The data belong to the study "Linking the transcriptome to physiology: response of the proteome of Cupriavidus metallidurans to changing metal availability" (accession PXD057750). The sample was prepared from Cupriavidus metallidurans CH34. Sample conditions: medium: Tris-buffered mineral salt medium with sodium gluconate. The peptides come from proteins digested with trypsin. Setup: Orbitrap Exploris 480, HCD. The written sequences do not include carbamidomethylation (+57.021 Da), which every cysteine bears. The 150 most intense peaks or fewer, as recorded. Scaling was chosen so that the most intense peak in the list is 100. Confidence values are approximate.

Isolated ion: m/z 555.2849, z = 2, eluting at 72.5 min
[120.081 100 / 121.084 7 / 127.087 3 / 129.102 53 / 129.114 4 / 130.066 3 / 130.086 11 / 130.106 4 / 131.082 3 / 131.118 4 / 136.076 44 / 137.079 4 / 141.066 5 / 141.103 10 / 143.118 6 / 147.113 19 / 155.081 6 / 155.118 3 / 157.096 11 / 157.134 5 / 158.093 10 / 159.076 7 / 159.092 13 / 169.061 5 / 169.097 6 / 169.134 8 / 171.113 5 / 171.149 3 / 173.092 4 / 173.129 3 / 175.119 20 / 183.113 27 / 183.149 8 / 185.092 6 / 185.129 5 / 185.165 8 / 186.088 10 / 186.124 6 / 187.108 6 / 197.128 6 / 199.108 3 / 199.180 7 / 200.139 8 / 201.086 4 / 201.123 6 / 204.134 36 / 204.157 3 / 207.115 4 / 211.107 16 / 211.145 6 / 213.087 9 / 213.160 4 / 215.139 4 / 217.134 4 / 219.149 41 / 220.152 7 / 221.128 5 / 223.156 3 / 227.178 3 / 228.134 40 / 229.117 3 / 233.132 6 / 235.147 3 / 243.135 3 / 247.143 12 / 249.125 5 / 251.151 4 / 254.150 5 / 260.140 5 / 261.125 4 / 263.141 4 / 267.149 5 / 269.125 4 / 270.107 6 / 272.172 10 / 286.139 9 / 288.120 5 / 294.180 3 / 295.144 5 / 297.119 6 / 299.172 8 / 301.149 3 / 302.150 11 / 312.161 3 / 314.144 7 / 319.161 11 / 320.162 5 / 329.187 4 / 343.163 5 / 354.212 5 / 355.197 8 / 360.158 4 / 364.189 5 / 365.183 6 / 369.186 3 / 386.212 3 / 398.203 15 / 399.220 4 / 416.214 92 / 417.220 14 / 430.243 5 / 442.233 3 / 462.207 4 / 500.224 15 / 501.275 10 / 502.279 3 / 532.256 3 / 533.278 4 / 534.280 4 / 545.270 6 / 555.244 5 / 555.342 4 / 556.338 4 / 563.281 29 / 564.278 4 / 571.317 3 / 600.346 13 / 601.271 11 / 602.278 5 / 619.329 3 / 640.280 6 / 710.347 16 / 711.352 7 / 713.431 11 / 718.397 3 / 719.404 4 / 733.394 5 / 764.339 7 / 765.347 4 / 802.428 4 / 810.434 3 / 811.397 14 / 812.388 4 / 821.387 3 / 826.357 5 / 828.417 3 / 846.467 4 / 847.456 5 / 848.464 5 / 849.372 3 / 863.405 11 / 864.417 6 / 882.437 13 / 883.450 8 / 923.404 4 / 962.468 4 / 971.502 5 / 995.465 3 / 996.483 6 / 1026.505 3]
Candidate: LNATFFPDGK (firm, 99%)
PTMs: none | Elemental formula: C52H76N12O15 | Theoretical neutral mass: 1108.5553 Da | Intensity explained: 42% | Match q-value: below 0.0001 | Measured neutral mass: 1108.555 Da | Order not fixed by the main ion series: none
Annotated peaks:
120.081 → immonium F
121.084 → immonium F+i
129.102 → y1-H2O
130.086 → y1-NH3
147.113 → y1
186.124 → y2-H2O
187.108 → y2-NH3
200.139 → a2
204.134 → y2
211.107 → b2-NH3
228.134 → b2
270.107 → int PDG
299.172 → b3
301.149 → y3-H2O
302.150 → int ATF-H2O
319.161 → y3
320.162 → int ATF
360.158 → int FPD
398.203 → y4-H2O
416.214 → y4
417.220 → y4+i
545.270 → y5-H2O
563.281 → y5
710.347 → y6
711.352 → y6+i
811.397 → y7
882.437 → y8
996.483 → y9